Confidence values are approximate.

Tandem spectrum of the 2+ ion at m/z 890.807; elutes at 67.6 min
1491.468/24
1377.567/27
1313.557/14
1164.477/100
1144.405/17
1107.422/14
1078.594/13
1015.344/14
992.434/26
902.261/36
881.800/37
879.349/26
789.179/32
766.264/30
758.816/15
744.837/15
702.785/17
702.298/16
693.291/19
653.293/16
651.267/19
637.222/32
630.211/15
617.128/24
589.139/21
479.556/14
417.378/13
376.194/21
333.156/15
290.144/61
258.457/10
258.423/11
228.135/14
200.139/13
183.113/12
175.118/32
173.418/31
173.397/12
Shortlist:
1. (+27.99)-EC(+58.01)C(+58.01)HGDLLEC(+58.01)ADDR - 85%
Modifications: formylation on the N-terminus, carboxymethylation on C2, carboxymethylation on C3 and carboxymethylation on C10 | Chemical formula: C67H101N19O32S3 | Matched intensity: 59% | Bonds covered: 8 of 13 | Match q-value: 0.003 | Measured neutral mass: 1779.599 Da | Order not shown by the fragments: E1-C3, G5-D6, C10-D12
Interpreted peaks: 175.118 (y1); 290.144 (y2); 589.139 (a4); 617.128 (b4); 637.222 (y5); 651.267 (y11 2+); 766.264 (y6); 789.179 (b6); 879.349 (y7); 881.800 (precursor-H2O 2+); 902.261 (b7); 992.434 (y8); 1015.344 (b8); 1164.477 (y10); 1491.468 (b12)

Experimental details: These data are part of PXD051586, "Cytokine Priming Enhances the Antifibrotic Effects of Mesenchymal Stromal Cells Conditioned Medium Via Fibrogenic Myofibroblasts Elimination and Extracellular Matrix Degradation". Sample: Homo sapiens. Conditions of this sample: strain: adipose-derived mesenchymal stromal cells; material: conditioned medium; treatment: none (resting); extract: proteins retained on 3 kDa filter. Enzyme: trypsin. Which instrument? Orbitrap Fusion.